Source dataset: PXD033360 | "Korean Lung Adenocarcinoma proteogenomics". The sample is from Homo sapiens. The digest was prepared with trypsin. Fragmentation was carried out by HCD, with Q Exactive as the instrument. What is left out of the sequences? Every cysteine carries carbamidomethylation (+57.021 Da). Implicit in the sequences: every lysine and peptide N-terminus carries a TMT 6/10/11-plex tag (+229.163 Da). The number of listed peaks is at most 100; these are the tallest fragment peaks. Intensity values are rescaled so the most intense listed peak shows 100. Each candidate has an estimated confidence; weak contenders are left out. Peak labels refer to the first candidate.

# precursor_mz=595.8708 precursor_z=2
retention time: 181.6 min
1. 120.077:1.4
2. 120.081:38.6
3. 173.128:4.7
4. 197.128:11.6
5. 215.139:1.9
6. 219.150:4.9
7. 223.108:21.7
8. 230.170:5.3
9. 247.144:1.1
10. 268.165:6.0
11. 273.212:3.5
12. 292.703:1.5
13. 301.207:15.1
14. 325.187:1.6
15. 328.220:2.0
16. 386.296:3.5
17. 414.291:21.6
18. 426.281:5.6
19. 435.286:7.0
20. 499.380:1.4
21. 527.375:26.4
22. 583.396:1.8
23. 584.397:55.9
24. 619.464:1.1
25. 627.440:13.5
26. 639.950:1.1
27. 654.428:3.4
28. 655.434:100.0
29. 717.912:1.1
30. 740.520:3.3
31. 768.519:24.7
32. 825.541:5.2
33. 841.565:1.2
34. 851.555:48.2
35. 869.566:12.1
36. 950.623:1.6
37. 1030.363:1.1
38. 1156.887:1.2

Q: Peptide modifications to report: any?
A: Negative.

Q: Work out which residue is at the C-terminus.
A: G = glycine.

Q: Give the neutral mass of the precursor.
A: A neutral mass of 1189.727 Da follows from (m/z − 1.00728) × 2.

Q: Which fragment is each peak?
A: {"120.081": "imm(F)", "197.128": "int(LT-H2O)", "215.139": "int(LT)", "219.150": "int(VF-CO)", "223.108": "y2", "230.170": "tag ion", "247.144": "int(VF)", "273.212": "a1", "301.207": "b1", "386.296": "a2", "414.291": "b2", "499.380": "a3", "527.375": "b3", "584.397": "b4", "627.440": "a5", "655.434": "b5", "740.520": "a6", "768.519": "b6", "841.565": "a7", "851.555": "b7-H2O", "869.566": "b7", "950.623": "b8-H2O"}

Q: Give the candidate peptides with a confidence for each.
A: ALLGALTVFG
Confidence: 0.99
Lower-ranked matches: none in contention